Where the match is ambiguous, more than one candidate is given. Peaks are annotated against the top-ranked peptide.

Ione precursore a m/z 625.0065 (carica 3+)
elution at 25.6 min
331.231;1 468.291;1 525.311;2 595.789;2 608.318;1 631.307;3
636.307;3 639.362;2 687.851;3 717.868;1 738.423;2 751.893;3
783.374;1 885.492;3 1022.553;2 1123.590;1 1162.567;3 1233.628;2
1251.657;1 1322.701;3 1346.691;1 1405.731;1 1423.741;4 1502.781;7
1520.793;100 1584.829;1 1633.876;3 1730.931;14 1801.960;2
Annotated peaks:
mz,ion
331.23,y3
468.29,y4
525.31,y5
636.31,internal PTAQTH
639.36,y6
738.42,y7
751.89,y14-H2O²⁺
885.49,y8
1022.55,y9
1123.59,y10
1251.66,y11
1322.70,y12
1405.73,b14
1423.74,y13
1502.78,y14-H2O
1520.79,y14
1633.88,y15
1730.93,y16
1801.96,y17
Likeliest peptide: AAPIPTAQTHFVNGHALK, firm
PTMs: none; Matched intensity: 90%; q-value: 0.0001; Stretches of unproven order: A16-K18

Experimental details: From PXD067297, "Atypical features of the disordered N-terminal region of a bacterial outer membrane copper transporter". The sample was sourced from Caulobacter vibrioides NA1000. Protein digestion was performed with trypsin. Data acquired on timsTOF Pro.